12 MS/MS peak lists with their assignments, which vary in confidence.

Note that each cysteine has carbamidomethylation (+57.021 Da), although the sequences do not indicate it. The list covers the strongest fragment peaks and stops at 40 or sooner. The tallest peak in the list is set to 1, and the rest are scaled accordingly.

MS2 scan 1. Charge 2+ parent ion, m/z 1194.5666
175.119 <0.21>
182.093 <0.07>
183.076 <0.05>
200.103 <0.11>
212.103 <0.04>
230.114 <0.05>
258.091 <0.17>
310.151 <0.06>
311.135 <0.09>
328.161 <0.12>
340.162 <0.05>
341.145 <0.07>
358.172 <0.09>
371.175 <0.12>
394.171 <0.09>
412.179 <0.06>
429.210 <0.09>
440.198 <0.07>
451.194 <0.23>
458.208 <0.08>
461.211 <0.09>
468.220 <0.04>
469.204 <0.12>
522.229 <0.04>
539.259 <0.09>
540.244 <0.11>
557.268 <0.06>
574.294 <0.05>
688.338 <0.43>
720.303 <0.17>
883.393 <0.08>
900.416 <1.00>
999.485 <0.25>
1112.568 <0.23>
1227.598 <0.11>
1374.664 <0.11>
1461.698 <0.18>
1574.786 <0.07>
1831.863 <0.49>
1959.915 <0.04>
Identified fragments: 175.119 (y1); 461.211 (y4); 574.294 (y5); 688.338 (y6); 900.416 (y8); 999.485 (y9); 1112.568 (y10); 1227.598 (y11); 1374.664 (y12); 1461.698 (y13); 1574.786 (y14); 1831.863 (y16); 1959.915 (y18); 200.103 (b2); 328.161 (b3); 429.210 (b4); 557.268 (b6); 883.393 (y8-NH3); 182.093 (b2-H2O); 183.076 (b2-NH3); 310.151 (b3-H2O); 311.135 (b3-NH3); 412.179 (b4-NH3); 468.220 (b5-H2O); 469.204 (b5-NH3); 539.259 (b6-H2O); 540.244 (b6-NH3); 212.103 (int QT-H2O); 230.114 (int QT); 258.091 (int PC); 358.172 (int AQTG); 371.175 (int PCL); 458.208 (int PCLS); 720.303 (int PCLSFD)
First choice: QAQTGAPCLSFDIVPDNLGNDR
ID confidence: very strong, 99%
Explained intensity: 90% | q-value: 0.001

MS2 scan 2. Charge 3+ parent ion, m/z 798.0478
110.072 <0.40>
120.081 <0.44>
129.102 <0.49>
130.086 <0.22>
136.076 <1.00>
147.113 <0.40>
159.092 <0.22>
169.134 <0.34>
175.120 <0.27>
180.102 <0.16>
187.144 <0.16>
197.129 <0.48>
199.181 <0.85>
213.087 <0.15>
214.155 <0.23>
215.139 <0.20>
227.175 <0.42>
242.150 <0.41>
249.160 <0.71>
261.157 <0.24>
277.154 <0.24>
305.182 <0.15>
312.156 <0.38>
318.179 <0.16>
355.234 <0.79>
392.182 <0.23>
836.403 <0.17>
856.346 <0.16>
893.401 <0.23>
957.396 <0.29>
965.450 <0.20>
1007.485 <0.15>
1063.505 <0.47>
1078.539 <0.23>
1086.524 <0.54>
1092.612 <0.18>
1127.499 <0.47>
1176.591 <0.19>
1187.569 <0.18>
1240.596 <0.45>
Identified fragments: 147.113 (y1); 305.182 (y3); 1086.524 (y9); 1187.569 (y10); 277.154 (b2); 392.182 (b3); 129.102 (y1-H2O); 130.086 (y1-NH3); 249.160 (a2); 312.156 (int DPV); 110.072 (Imm-H); 136.076 (Imm-Y); 159.092 (Imm-W)
First choice: LYDPVVGQWM(+15.99)TPSW(+31.99)EHLASK
ID confidence: very weak, 35%

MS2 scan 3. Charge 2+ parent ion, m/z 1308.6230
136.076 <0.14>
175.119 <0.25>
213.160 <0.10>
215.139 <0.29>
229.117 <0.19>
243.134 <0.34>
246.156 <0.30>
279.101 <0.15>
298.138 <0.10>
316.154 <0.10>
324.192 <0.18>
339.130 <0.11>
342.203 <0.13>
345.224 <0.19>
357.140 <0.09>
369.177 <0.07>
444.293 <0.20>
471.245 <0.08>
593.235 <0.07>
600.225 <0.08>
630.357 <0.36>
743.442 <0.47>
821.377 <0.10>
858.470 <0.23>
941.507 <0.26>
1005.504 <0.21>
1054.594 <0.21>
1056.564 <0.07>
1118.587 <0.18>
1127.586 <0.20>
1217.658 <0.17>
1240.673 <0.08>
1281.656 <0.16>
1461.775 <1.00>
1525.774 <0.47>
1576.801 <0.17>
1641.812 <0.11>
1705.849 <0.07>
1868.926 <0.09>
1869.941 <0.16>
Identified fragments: 175.119 (y1); 246.156 (y2); 345.224 (y3); 444.293 (y4); 630.357 (y6); 743.442 (y7); 858.470 (y8); 1005.504 (y9); 1118.587 (y10); 1281.656 (y11); 1525.774 (y13); 243.134 (b2); 342.203 (b3); 471.245 (b4); 941.507 (y9-CH4SO); 1054.594 (y10-CH4SO); 1217.658 (y11-CH4SO); 1461.775 (y13-CH4SO); 1576.801 (y14-CH4SO); 1705.849 (y15-CH4SO); 324.192 (b3-H2O); 215.139 (a2); 213.160 (int IV); 229.117 (int VE); 136.076 (Imm-Y)
First choice: EIVESGTQEDPFYIM(+15.99)DLGEVVAR via the M+3 peak
ID confidence: strong, 90%
Alternatives: EIVESGTQ(+0.98)EDPFYIM(+15.99)DLGEVVAR via the M+2 peak (very weak, 10%)
Explained intensity: 80% | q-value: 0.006

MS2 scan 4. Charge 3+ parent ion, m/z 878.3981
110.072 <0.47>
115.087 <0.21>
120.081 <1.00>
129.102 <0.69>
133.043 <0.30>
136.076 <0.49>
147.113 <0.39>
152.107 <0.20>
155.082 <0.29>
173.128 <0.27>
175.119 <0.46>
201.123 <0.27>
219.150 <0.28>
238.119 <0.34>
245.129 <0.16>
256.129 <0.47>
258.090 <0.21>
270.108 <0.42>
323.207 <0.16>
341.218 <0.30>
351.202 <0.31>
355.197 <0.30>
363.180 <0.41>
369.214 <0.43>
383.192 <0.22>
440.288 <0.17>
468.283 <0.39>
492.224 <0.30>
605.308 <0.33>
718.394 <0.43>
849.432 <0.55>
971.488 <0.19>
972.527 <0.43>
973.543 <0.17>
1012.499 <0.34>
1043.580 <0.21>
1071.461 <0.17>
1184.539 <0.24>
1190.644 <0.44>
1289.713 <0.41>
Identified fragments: 175.119 (y1); 363.180 (y3); 492.224 (y4); 605.308 (y5); 718.394 (y6); 849.432 (y7); 1012.499 (y8); 155.082 (b2); 270.108 (b3); 383.192 (b4); 971.488 (b9); 355.197 (a4); 120.081 (Imm-F); 133.043 (Imm-C(cam)); 136.076 (Imm-Y)
First choice: GPDLKPFSEPCGSSCYMLLEGMR via the M+2 peak
ID confidence: very strong, 99%
Explained intensity: 44% | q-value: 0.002

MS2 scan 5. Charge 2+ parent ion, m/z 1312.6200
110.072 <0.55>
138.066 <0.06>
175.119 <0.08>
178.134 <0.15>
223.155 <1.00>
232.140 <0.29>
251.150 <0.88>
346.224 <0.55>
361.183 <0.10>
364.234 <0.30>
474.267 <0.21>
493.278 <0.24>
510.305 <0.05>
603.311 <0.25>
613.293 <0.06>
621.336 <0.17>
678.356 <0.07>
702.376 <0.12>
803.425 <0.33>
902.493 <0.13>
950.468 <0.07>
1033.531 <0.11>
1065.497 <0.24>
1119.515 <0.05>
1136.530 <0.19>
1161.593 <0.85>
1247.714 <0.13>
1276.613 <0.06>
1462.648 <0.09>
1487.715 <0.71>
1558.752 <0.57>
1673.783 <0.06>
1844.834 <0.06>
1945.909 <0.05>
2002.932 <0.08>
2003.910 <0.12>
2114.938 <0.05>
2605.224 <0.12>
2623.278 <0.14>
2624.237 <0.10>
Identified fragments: 175.119 (y1); 232.140 (y2); 361.183 (y3); 474.267 (y4); 603.311 (y5); 702.376 (y6); 803.425 (y7); 902.493 (y8); 1033.531 (y9); 1161.593 (y11); 1276.613 (y12); 1487.715 (y14); 1558.752 (y15); 1673.783 (y16); 1844.834 (y18); 1945.909 (y19); 251.150 (b2); 364.234 (b3); 493.278 (b4); 621.336 (b5); 678.356 (b6); 950.468 (b9); 1065.497 (b10); 1136.530 (b11); 1462.648 (b14); 346.224 (b3-H2O); 1119.515 (b11-NH3); 2003.910 (b20-NH3); 223.155 (a2); 110.072 (Imm-H)
First choice: HIIEQGTGNDAPNDGAMVTVELEGR via the M+1 peak
ID confidence: very strong, 99%
Explained intensity: 90% | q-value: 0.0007 | Protein's organism: Spodoptera frugiperda

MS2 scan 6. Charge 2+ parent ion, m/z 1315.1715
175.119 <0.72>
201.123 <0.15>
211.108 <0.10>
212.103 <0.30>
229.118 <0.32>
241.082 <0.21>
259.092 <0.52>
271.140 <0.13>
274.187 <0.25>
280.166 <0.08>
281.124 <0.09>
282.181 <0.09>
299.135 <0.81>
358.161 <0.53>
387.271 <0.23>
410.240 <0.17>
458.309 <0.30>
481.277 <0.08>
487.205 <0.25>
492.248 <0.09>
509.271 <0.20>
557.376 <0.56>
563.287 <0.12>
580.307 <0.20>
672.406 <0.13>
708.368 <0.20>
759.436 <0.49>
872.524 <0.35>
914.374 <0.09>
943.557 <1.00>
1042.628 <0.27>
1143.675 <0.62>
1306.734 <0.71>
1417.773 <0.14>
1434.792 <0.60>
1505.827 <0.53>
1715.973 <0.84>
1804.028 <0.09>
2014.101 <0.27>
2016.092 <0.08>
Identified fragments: 175.119 (y1); 274.187 (y2); 387.271 (y3); 458.309 (y4); 557.376 (y5); 672.406 (y6); 759.436 (y7); 872.524 (y8); 943.557 (y9); 1042.628 (y10); 1143.675 (y11); 1306.734 (y12); 1434.792 (y13); 1505.827 (y14); 1715.973 (y16); 2014.101 (y19); 229.118 (b2); 358.161 (b3); 487.205 (b4); 914.374 (b8); 1417.773 (y13-NH3); 211.108 (b2-H2O); 201.123 (a2); 212.103 (int PN); 241.082 (int EE-H2O); 259.092 (int EE); 281.124 (int PNS-H2O); 282.181 (int PLA); 299.135 (int PNS); 410.240 (int PLAQ); 492.248 (int QYTV); 509.271 (int PNSPL); 580.307 (int PNSPLA)
First choice: (+27.99)-SLEEEPNSPLAQYTVALSDVALVR
ID confidence: strong, 85%
Explained intensity: 94% | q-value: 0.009

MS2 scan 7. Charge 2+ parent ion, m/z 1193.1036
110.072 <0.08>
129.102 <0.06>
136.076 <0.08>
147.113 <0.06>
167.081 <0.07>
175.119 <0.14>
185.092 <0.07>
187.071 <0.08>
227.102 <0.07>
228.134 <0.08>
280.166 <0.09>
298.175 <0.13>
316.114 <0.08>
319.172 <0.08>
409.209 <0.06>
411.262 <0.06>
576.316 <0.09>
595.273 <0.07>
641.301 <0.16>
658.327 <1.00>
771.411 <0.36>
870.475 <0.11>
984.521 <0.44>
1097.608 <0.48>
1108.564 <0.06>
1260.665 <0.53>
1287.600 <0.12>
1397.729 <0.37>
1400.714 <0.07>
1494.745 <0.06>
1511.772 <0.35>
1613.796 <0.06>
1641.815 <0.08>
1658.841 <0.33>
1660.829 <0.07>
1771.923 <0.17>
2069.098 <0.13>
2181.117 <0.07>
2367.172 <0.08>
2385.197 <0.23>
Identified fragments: 175.119 (y1); 319.172 (y3); 658.327 (y6); 771.411 (y7); 870.475 (y8); 984.521 (y9); 1097.608 (y10); 1260.665 (y11); 1397.729 (y12); 1511.772 (y13); 1658.841 (y14); 1771.923 (y15); 2069.098 (y18); 187.071 (b2); 316.114 (b3); 1287.600 (b11); 1613.796 (b14); 641.301 (y6-NH3); 1494.745 (y13-NH3); 1641.815 (y14-NH3); 2181.117 (y19-NH3); 595.273 (b6-H2O); 167.081 (int PS-H2O); 185.092 (int PS); 227.102 (int EP); 228.134 (int IN); 280.166 (int PSL-H2O); 298.175 (int PSL); 411.262 (int PSLL); 110.072 (Imm-H); 136.076 (Imm-Y)
First choice: ADEPSLLFNHYINVLPNQGSR via the M+1 peak
ID confidence: very strong, 99%
Explained intensity: 88% | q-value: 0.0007

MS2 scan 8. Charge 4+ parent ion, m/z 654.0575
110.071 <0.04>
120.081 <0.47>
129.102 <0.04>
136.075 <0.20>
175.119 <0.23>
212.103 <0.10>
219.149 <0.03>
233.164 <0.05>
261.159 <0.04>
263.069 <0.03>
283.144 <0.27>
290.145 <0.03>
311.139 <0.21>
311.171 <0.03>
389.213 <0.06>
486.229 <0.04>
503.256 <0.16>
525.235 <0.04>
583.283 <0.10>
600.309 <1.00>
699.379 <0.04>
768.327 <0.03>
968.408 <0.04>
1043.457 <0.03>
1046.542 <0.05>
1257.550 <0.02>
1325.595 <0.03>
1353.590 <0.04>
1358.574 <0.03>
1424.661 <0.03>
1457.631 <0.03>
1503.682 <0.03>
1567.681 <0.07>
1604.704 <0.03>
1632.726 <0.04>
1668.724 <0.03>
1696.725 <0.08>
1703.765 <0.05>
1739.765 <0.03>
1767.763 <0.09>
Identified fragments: 175.119 (y1); 290.145 (y2); 389.213 (y3); 503.256 (y4); 600.309 (y5); 699.379 (y6); 311.139 (b2); 525.235 (b4); 1353.590 (b10); 1567.681 (b12); 1696.725 (b13); 1767.763 (b14); 486.229 (y4-NH3); 583.283 (y5-NH3); 1503.682 (b12-CH4SO); 1632.726 (b13-CH4SO); 1703.765 (b14-CH4SO); 283.144 (a2); 1325.595 (a10); 1668.724 (a13); 1739.765 (a14); 212.103 (int PN); 263.069 (int DM(+15.99)); 311.171 (int VPN); 768.327 (int PTW(+31.99)HVD); 110.071 (Imm-H); 120.081 (Imm-F); 136.075 (Imm-Y)
First choice: YFVDM(+15.99)KPTW(+31.99)HVDEAFVPNVDR
ID confidence: moderate, 80%

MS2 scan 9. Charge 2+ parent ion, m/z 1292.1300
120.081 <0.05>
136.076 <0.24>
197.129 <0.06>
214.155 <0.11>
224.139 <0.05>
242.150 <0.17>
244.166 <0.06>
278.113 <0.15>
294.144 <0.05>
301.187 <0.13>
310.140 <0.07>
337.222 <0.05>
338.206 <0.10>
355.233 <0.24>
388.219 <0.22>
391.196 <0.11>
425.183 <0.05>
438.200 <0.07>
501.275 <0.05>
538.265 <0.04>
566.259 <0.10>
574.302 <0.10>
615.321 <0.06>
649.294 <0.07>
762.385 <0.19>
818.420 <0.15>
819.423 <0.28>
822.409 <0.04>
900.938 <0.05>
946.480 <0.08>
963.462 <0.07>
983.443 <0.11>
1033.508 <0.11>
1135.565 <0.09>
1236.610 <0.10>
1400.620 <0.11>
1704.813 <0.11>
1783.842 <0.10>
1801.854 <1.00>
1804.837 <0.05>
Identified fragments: no ion series assigned
First choice: none found

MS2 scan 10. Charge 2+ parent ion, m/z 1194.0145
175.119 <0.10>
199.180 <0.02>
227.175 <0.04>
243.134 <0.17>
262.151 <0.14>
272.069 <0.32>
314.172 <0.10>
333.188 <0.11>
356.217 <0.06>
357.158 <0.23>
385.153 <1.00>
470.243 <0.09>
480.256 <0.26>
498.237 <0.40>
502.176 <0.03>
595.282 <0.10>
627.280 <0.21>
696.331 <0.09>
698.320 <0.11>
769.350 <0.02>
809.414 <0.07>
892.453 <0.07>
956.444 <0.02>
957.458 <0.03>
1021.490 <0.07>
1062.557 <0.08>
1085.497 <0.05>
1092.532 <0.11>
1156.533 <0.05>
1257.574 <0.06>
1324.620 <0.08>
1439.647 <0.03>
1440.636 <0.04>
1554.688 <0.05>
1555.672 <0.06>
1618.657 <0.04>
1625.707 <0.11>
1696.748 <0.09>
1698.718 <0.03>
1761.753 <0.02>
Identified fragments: 175.119 (y1); 262.151 (y2); 333.188 (y3); 480.256 (y4); 595.282 (y5); 696.331 (y6); 809.414 (y7); 956.444 (y8); 1085.497 (y9); 1156.533 (y10); 1257.574 (y11); 1618.657 (y14); 272.069 (b2); 385.153 (b3); 498.237 (b4); 627.280 (b5); 698.320 (b6); 769.350 (b7); 892.453 (y8-CH4SO); 1021.490 (y9-CH4SO); 1092.532 (y10-CH4SO); 1324.620 (y12-CH4SO); 1439.647 (y13-CH4SO); 1625.707 (y15-CH4SO); 1696.748 (y16-CH4SO); 357.158 (a3); 470.243 (a4); 199.180 (int LL-CO); 227.175 (int LL); 243.134 (int LE); 314.172 (int LEA); 356.217 (int LLE)
First choice: CQ(-17.03)LLEAADDMTAEM(+15.99)LTDFASR
ID confidence: moderate, 75%

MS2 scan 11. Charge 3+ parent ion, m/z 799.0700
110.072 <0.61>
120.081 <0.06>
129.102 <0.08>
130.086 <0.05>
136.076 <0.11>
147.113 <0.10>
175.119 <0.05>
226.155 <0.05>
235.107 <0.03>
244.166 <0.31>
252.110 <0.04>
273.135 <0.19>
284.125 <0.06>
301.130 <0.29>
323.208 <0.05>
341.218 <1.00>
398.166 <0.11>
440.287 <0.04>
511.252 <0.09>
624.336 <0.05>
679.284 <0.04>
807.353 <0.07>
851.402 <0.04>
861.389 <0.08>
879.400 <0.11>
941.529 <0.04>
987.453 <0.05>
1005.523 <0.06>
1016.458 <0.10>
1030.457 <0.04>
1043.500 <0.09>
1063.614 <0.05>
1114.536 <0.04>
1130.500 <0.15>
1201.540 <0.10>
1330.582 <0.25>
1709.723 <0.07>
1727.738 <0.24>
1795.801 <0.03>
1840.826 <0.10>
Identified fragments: 147.113 (y1); 244.166 (y2); 341.218 (y3); 440.287 (y4); 1063.614 (y10); 301.130 (b2); 679.284 (b5); 879.400 (b7); 1016.458 (b8); 1130.500 (b9); 1201.540 (b10); 1330.582 (b11); 807.353 (b14^2); 1727.738 (b15); 1840.826 (b16); 129.102 (y1-H2O); 130.086 (y1-NH3); 226.155 (y2-H2O); 323.208 (y3-H2O); 861.389 (b7-H2O); 1709.723 (b15-H2O); 273.135 (a2); 851.402 (a7); 252.110 (int HN); 284.125 (int PAD); 398.166 (int PADN); 511.252 (int PADNL); 624.336 (int PADNLL); 110.072 (Imm-H); 136.076 (Imm-Y)
First choice: HYTNYSLHNAEPADNLLVPPK via the M+2 peak
ID confidence: very strong, 99%
Explained intensity: 90% | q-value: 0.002

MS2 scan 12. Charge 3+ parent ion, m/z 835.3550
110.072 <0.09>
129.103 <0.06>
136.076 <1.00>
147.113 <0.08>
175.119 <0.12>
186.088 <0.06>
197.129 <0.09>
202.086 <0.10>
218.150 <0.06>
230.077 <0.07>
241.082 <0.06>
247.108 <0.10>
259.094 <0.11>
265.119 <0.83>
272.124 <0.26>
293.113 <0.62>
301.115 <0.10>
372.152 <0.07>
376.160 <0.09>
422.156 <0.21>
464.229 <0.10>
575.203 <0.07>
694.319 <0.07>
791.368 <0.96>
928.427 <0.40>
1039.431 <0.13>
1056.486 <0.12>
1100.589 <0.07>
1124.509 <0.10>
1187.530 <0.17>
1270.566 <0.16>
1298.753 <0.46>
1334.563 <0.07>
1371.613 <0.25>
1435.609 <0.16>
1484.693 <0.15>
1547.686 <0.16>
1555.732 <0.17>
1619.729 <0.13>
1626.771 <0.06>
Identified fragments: 175.119 (y1); 464.229 (y3); 694.319 (y5); 791.368 (y6); 928.427 (y7); 1056.486 (y8); 1187.530 (y9); 1334.563 (y10); 1435.609 (y11); 1619.729 (y13); 293.113 (b2); 422.156 (b3); 376.160 (y2-NH3); 1270.566 (y10-CH4SO); 1371.613 (y11-CH4SO); 1484.693 (y12-CH4SO); 1555.732 (y13-CH4SO); 1626.771 (y14-CH4SO); 265.119 (a2); 186.088 (int NA); 230.077 (int DN); 241.082 (int EE-H2O); 259.094 (int EE); 301.115 (int DNA); 372.152 (int DNAA); 110.072 (Imm-H); 136.076 (Imm-Y)
First choice: YEEYDNAALTM(+15.99)MQHPTEAW(+31.99)R
ID confidence: strong, 85%
Explained intensity: 79% | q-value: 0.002

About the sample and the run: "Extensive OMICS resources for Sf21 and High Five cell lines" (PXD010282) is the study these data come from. Species listed for the study: Spodoptera frugiperda and Trichoplusia ni. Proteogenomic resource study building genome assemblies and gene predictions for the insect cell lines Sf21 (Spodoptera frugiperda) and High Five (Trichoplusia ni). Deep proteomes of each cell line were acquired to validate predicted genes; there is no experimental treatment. Protein digestion was performed with trypsin. Fragments with a clear isotope pattern were recalculated as singly charged ions.